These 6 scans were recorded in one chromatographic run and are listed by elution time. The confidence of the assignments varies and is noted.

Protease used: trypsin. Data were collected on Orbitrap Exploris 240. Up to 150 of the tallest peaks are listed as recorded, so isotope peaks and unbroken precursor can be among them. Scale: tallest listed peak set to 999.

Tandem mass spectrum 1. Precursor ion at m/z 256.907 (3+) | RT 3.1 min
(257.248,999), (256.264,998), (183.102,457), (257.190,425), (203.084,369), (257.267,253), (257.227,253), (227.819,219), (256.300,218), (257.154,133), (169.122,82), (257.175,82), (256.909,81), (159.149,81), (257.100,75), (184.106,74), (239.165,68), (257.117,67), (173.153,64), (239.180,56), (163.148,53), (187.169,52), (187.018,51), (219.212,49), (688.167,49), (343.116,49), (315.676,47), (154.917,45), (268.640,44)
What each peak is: -
Match: no confident match

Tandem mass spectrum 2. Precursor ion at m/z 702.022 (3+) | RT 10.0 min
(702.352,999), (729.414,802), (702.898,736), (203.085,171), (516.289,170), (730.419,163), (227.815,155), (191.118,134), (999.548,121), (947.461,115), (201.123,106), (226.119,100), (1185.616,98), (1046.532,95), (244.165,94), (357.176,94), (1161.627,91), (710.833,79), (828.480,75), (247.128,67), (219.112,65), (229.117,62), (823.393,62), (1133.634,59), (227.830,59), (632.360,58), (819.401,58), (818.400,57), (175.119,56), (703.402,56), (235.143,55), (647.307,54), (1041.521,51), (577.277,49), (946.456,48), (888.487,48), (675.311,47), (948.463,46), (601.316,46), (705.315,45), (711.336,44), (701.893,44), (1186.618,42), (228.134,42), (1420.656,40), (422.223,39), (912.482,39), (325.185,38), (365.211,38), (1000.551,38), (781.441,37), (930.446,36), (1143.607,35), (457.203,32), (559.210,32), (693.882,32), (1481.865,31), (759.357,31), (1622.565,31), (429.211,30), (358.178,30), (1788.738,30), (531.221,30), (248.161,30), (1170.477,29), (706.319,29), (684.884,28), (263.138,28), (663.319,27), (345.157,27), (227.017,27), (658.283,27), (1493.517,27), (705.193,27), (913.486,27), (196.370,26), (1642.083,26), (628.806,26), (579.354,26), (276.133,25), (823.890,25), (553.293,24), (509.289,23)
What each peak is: 247.128 y2 | 263.138 b2 | 1420.656 b13 | 710.833 b13++ | 759.357 b14++ | 823.393 b15++ | 229.117 y2-H2O | 235.143 a2 | 711.336 b13++ isotope | 823.890 b15++ isotope
Match: VYAGTEHPHTAQQPQVLDI
Probability: 0.70
Apparently also in the isolation window: AFGEGNVPPLSSTK/2 at m/z 702.36, with 219.112 b2 | 248.161 y2 | 276.133 b3 | 422.223 y4 | 632.360 y6 | 675.311 b7 | 729.414 y7 | 828.480 y8 | 999.548 y10 | 1185.616 y12

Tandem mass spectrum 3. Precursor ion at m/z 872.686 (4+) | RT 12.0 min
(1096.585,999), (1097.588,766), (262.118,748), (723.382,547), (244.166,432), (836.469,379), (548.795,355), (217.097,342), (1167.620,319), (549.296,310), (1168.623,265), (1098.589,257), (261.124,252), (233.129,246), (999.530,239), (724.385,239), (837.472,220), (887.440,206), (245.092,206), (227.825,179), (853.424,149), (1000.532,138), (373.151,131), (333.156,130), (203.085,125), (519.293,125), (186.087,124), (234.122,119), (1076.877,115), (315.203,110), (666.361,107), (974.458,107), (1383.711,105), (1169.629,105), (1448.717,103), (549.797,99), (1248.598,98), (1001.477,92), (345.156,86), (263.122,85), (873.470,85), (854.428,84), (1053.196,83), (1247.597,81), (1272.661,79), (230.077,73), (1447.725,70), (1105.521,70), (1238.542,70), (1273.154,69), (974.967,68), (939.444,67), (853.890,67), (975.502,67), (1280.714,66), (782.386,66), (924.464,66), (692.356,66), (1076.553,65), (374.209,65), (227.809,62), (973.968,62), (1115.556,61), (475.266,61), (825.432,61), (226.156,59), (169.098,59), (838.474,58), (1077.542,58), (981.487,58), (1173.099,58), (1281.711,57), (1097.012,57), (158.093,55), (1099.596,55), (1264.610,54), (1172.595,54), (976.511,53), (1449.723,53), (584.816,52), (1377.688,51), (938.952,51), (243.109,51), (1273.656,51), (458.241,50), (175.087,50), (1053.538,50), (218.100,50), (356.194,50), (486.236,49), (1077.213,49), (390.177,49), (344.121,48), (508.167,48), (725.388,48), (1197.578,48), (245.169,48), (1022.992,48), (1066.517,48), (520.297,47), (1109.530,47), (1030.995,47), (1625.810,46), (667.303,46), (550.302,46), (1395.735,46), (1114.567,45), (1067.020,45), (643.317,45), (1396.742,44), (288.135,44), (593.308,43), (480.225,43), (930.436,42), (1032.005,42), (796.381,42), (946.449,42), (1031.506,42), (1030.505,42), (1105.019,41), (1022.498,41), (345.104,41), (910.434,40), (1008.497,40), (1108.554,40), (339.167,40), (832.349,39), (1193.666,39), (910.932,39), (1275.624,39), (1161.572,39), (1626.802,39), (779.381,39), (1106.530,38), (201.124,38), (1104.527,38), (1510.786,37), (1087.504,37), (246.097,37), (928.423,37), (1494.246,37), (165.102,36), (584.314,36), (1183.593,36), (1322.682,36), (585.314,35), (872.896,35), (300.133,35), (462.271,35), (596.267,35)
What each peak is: -
Match: no reliable match

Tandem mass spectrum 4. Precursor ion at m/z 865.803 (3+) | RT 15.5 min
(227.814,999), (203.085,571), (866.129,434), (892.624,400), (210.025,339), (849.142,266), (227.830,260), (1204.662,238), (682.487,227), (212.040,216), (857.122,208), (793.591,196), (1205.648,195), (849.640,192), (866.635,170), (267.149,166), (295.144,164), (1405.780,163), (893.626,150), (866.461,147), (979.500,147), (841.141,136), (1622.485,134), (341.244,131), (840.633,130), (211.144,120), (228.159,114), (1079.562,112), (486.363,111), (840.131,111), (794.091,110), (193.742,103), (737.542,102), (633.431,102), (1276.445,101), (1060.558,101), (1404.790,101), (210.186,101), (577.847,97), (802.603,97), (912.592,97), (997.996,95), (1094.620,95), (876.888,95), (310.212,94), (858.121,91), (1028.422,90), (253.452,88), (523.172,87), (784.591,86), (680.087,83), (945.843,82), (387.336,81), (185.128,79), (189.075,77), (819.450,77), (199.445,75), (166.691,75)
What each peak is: -
Match: unidentified

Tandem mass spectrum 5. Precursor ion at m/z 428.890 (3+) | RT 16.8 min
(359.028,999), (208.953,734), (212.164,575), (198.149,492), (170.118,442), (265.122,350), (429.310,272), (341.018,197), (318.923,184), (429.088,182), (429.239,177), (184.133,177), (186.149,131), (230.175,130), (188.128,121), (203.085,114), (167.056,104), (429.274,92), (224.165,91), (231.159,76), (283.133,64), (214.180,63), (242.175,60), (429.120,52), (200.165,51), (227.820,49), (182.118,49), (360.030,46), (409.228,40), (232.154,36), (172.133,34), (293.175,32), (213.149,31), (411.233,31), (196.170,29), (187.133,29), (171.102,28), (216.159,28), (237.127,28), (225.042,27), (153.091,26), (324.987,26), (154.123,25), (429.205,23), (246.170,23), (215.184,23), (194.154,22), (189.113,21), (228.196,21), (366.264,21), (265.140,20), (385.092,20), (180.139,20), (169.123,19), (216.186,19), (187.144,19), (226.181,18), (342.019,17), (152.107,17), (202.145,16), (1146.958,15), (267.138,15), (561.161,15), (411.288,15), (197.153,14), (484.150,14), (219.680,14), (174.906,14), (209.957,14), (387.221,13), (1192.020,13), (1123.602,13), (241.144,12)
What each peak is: -
Match: none found

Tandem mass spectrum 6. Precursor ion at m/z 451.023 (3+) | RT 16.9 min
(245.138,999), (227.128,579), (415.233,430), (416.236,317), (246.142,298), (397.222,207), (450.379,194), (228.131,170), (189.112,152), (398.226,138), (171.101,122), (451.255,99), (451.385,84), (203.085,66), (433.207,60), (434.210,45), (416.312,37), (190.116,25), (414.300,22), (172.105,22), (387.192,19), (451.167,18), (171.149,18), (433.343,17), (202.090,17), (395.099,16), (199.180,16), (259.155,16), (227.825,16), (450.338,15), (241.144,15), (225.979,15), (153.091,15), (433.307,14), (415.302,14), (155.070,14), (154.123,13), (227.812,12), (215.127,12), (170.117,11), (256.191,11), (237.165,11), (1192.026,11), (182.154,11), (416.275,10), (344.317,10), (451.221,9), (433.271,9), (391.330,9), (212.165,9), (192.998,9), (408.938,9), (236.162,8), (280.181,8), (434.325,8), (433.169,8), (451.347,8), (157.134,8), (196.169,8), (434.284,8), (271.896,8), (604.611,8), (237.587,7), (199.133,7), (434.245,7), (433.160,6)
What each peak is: -
Match: unidentified